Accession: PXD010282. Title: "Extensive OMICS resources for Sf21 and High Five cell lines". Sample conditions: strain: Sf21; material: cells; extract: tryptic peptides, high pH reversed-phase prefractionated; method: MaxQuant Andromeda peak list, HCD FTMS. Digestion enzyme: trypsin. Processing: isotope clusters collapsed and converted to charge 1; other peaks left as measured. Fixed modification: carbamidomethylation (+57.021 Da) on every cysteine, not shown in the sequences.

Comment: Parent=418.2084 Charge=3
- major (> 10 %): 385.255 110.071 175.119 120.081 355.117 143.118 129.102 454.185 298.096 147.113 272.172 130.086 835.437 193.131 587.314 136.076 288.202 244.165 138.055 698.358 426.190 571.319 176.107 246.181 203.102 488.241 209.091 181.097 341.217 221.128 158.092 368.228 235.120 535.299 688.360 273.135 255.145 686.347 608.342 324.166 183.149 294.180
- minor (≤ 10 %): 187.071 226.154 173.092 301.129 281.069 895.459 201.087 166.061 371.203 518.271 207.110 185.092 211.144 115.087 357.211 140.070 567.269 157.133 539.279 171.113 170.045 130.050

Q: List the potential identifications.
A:
  CHGVIDGEPLR - firm, 99%

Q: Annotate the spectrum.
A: y1 175.12 | y2 288.20 | y3 385.26 | y3^2 193.13 | y5 571.32 | y6 686.35 | b2 298.10 | b3 355.12 | b4 454.19 | b5 567.27 | y1-NH3 158.09 | y3-NH3 368.23 | a4 426.19 | a5 539.28 | immonium H 110.07

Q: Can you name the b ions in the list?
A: b2, b3, b4 and b5.

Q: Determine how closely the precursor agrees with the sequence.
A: Theory gives m/z 418.2083; the error is then +0.3 ppm.

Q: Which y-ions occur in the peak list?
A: y1, y2, y3, y5 and y6.